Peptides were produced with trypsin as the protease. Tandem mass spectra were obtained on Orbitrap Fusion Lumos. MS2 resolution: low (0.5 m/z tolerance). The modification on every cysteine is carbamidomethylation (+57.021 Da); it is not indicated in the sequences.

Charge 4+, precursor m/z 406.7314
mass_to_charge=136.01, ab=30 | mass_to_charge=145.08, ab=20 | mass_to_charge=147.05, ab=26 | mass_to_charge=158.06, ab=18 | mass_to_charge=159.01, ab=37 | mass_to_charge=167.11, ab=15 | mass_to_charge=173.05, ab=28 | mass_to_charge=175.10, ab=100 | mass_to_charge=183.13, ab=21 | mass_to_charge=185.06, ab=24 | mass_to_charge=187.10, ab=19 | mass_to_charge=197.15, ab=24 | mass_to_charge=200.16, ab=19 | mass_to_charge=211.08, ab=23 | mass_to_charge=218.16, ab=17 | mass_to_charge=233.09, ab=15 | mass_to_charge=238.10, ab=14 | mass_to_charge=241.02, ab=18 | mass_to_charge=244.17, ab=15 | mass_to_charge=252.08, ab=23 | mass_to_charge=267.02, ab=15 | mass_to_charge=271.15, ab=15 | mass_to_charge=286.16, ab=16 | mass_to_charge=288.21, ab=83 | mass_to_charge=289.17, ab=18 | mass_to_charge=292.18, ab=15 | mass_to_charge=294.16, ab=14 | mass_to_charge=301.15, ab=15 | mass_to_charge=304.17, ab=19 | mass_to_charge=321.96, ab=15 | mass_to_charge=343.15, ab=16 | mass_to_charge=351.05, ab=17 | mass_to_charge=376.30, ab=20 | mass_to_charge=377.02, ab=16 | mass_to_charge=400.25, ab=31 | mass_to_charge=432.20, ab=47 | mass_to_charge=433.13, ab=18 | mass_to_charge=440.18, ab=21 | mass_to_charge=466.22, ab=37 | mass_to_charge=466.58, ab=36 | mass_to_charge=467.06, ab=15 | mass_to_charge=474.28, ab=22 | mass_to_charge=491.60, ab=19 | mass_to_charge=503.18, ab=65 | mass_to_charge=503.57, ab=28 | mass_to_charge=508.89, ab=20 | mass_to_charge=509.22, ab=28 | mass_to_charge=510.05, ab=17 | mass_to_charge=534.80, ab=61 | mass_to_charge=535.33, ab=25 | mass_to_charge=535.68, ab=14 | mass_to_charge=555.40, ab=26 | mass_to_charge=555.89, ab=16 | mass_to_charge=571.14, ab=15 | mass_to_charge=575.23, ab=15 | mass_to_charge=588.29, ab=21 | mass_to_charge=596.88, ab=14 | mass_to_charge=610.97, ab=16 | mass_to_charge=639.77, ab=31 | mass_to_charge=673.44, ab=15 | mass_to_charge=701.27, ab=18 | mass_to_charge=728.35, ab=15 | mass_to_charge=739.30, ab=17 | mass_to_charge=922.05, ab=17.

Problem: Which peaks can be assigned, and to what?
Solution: 175.10: y1; 288.21: y2; 474.28: y4; 588.29: y5; 701.27: y6; 534.80: y9^2; 466.22: y12^3; 400.25: b4; 158.06: y1-NH3; 271.15: y2-NH3; 211.08: b2-NH3; 200.16: a2; 301.15: a3

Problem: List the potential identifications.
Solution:
  VQTARPNRINGEIR (almost certain, 99%)

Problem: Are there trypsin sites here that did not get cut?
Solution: Yes: after R8 (1 in all).

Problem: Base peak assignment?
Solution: m/z 175.10 is identified as y1, representing the last residue (R), charge 1+.

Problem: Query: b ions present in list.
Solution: b4.

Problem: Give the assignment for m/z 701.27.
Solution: The peak at m/z 701.27 is assigned to y6, which represents the last 6 residues (INGEIR), charge 1+.